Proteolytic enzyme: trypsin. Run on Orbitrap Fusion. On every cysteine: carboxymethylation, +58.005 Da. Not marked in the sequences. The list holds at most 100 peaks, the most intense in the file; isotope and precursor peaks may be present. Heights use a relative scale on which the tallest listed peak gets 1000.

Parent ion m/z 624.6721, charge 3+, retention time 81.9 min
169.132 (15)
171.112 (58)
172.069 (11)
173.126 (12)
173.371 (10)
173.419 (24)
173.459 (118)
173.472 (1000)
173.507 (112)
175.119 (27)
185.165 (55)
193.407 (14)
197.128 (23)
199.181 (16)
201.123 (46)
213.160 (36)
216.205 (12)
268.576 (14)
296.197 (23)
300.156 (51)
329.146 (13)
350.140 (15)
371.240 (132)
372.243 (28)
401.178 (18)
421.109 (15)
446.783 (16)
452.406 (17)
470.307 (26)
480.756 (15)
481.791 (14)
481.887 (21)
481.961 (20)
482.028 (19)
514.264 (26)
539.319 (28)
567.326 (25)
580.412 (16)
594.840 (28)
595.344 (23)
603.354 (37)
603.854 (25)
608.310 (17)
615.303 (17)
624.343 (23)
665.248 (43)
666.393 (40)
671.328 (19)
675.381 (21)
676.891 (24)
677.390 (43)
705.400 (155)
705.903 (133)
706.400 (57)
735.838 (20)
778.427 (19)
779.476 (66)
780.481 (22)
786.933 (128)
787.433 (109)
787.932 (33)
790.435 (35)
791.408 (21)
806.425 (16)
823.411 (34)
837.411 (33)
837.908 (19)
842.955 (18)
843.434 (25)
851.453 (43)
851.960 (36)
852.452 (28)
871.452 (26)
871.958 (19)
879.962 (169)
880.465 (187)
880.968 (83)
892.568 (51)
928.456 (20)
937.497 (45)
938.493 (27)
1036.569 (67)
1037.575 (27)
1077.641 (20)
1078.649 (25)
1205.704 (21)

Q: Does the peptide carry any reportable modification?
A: Nope.

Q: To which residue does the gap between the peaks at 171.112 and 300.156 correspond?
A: Gap: 129.044 | Match: glutamate (E) | Residue mass: 129.043

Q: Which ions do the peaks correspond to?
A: 567.326 -> y4; 666.393 -> y5; 779.476 -> y6; 892.568 -> y7; 446.783 -> y7++; 1077.641 -> y9; 539.319 -> y9++; 1205.704 -> y10; 603.354 -> y10++; 676.891 -> y11++; 705.400 -> y12++; 786.933 -> y13++; 851.453 -> y14++; 879.962 -> y15++; 171.112 -> b2; 300.156 -> b3; 594.840 -> y10-NH3++; 778.427 -> y13-NH3++; 871.452 -> y15-NH3++; 595.344 -> y10-NH3++ 13C; 603.854 -> y10++ 13C; 705.903 -> y12++ 13C; 706.400 -> y12++ 13C2; 780.481 -> y6 13C; 787.433 -> y13++ 13C; 787.932 -> y13++ 13C2; 851.960 -> y14++ 13C; 871.958 -> y15-NH3++ 13C; 880.465 -> y15++ 13C; 880.968 -> y15++ 13C2; 1078.649 -> y9 13C

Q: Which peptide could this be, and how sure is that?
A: LGEYGFQNALIVRYTK, near certain

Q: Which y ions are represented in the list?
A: y4, y5, y6, y7, y9, y10, y11, y12, y13, y14 and y15.

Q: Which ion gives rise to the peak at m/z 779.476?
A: What appears at m/z 779.476 is y6, namely the last 6 residues (IVRYTK), charge 1+.